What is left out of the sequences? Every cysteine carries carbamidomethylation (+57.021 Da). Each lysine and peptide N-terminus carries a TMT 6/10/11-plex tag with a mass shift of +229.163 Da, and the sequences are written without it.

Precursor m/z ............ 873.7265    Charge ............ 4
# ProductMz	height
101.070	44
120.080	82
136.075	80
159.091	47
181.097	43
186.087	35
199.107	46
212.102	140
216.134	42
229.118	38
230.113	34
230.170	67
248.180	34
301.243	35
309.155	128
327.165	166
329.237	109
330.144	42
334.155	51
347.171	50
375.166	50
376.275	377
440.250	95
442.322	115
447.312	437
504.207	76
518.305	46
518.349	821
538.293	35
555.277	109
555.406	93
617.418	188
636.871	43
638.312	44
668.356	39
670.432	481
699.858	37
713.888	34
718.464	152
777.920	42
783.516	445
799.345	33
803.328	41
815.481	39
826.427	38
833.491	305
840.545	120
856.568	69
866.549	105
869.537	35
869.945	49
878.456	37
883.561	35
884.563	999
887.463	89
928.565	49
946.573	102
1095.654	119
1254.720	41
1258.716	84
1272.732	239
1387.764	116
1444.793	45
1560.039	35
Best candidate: VILDLTPNYEGQNSWFLPTQIDTVAAK
Estimated confidence: 0.99
Calculated mass: 3490.8754 Da | Precursor mass error: +0.4 ppm | Explained intensity: 88% | Backbone bonds with an ion: 18 of 26 | Protein's organism: Felis catus | Observed mass: 3490.877 Da
Marked peaks: {"immonium Q": 101.070, "immonium F": 120.080, "immonium Y": 136.075, "immonium W": 159.091, "internal-TP-18": 181.097, "internal-GQ": 186.087, "internal-TP": 199.107, "internal-PN": 212.102, "internal-LD": 229.118, "internal-TQ": 230.113, "whole tag": 230.170, "a1": 301.243, "internal-PTQ-18": 309.155, "internal-PTQ": 327.165, "b1": 329.237, "internal-WF": 334.155, "internal-PNY": 375.166, "y1": 376.275, "internal-LPTQ": 440.250, "b2": 442.322, "y2": 447.312, "internal-PNYE": 504.207, "y3": 518.349, "internal-PTQID": 555.277, "b3": 555.406, "y4": 617.418, "y10(2+)": 636.871, "b4": 670.432, "y5": 718.464, "b5": 783.516, "y6-18": 815.481, "y6": 833.491, "a6": 856.568, "b6-18": 866.549, "b6": 884.563, "y7-18": 928.565, "y7": 946.573, "b8": 1095.654, "y10-18": 1254.720, "b9": 1258.716, "y10": 1272.732, "b10": 1387.764, "b11": 1444.793}

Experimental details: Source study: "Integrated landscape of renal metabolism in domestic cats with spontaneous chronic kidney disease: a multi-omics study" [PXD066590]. The material is from Felis catus. Conditions of this sample: material: kidney medulla. Digestion protease: trypsin. These spectra were measured on Orbitrap Fusion Lumos.